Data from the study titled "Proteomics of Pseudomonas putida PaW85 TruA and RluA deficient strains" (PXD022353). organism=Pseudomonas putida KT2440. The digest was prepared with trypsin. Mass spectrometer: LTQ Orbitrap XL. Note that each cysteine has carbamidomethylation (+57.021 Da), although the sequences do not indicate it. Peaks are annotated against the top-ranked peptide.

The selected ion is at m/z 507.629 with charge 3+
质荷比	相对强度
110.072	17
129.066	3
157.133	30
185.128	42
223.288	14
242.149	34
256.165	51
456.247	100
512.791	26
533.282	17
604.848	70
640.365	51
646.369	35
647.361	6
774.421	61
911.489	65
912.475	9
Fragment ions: 533.282 y5; 646.369 y6; 774.421 y7; 911.489 y8; 456.247 y8^2+; 512.791 y9^2+; 604.848 y11^2+; 640.365 y12^2+; 129.066 b2; 242.149 b3; 157.133 internal AL-CO; 185.128 internal AL; 256.165 internal ALA; 110.072 immonium H
Peptide candidates: {"GALAAIIHQLMGGLR": "near certain, 99%"}
Molecular formula: C67H117N21O17S; Calculated mass: 1519.8657 Da; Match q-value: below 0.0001; Protein: Inosine-5'-monophosphate dehydrogenase (guaB, Q88P22)